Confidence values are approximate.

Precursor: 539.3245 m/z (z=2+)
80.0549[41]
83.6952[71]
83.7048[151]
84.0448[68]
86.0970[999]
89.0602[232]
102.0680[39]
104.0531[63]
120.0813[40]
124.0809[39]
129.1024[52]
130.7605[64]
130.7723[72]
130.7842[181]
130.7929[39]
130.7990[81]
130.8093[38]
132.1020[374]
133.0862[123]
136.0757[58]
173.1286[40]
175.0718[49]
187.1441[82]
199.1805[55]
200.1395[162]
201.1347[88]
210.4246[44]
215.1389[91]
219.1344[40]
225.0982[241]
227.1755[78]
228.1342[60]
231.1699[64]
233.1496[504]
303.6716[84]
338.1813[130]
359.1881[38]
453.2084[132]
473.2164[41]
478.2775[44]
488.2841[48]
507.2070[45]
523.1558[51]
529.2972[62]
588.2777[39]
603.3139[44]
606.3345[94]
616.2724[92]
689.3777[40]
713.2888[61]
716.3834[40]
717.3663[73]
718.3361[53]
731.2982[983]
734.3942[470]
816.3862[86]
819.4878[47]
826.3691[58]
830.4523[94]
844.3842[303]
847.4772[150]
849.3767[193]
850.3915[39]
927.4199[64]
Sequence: QHLVQQLVL (prob. 95%)
Mods: none | Molecular formula: C49H84N14O13 | Precursor mass error: +0.2 ppm | Share of listed intensity explained: 32% | Bonds covered: 5 of 8 | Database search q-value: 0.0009 | Organism: Homo sapiens | Measured neutral mass: 1076.634 Da | Order not fixed by the main ion series: Q1-V4
Annotated peaks: 84.0448 (Imm-Q-NH3) | 86.0970 (Imm-L/I) | 132.1020 (y(1)) | 231.1699 (y(2)) | 303.6716 (b(5)++) | 359.1881 (b(6)-NH3++) | 478.2775 (b(4)) | 606.3345 (b(5)) | 716.3834 (b(6)-H2O) | 717.3663 (b(6)-NH3) | 734.3942 (b(6)) | 819.4878 (a(7)) | 830.4523 (b(7)-NH3) | 847.4772 (b(7))
Probably co-isolated: SHLDYDITL, 2+, precursor 538.77. Ions: 225.0982 (b(2)) | 233.1496 (y(2)) | 338.1813 (b(3)) | 453.2084 (b(4)) | 616.2724 (b(5)) | 731.2982 (b(6)) | 844.3842 (b(7))

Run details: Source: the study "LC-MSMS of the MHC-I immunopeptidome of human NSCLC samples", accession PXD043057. organism=Homo sapiens. Data were acquired on peptides that had not been treated with a protease. The instrument used was orbitrap.